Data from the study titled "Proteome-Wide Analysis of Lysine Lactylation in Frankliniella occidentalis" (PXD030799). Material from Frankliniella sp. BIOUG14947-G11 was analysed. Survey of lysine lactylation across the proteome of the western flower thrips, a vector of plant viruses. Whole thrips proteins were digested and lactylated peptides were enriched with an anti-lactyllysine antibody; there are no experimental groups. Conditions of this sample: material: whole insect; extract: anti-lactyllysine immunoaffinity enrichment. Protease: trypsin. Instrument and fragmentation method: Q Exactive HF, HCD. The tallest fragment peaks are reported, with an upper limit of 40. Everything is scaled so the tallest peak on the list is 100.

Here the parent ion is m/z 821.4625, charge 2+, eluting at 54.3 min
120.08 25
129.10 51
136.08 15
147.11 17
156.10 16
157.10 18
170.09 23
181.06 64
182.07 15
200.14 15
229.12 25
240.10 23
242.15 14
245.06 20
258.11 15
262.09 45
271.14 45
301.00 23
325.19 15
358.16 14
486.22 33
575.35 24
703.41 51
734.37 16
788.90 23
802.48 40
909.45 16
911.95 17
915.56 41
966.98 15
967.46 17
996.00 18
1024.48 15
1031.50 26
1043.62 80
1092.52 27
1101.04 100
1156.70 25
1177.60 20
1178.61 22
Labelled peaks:
b2+ 229.12
b3+ 358.16
b4+ 486.22
y4+ 575.35
y5+ 703.41
y6+ 802.48
y7+ 915.56
y8+ 1043.62
y9+ 1156.70
Match: IDEQIQLVQSK[Lactyl]LR (90%)
Formula: C71H124N20O24
Monoisotopic mass: 1640.9097 Da
Matched intensity: 30%
Bond coverage: 8 of 12
Order taken from the database: I1-D2, S10-R13